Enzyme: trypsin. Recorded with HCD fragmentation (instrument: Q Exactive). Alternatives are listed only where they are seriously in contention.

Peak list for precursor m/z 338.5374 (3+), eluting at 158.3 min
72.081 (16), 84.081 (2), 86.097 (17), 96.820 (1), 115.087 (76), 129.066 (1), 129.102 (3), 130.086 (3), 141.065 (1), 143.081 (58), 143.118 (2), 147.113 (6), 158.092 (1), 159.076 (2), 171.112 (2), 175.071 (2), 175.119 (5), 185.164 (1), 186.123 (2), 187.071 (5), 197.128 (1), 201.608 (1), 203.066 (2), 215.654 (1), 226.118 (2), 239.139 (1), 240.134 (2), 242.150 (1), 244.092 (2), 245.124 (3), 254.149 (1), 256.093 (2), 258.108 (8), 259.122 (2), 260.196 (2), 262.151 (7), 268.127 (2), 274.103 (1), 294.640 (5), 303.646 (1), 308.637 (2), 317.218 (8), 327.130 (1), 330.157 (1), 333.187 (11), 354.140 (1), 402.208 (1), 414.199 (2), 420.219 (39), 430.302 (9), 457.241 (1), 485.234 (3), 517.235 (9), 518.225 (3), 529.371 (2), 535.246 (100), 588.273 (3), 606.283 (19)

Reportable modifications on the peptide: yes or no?
Nope.

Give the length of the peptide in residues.
It contains 11 residues.

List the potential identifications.
AGDLGAVLGLK, high

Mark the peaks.
| m/z | ion |
|---|---|
| 86.10 | imm L/I |
| 72.08 | imm V |
| 430.30 | y4 |
| 317.22 | y3 |
| 147.11 | y1 |
| 129.10 | y1-H2O |
| 485.23 | b6 |
| 130.09 | y1-NH3 |
| 244.09 | b3 |
| 84.08 | imm K-NH3 |
| 260.20 | y2 |
| 414.20 | b5 |
| 529.37 | y5 |
| 129.07 | b2 |
| 457.24 | a6 |
| 215.65 | y4 2+ |

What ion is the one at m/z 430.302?
The peak at m/z 430.302 is the ion y4, which here means the last 4 residues (LGLK), charge 1+.

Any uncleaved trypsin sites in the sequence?
There are none.

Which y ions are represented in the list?
y1, y2, y3, y4 and y5.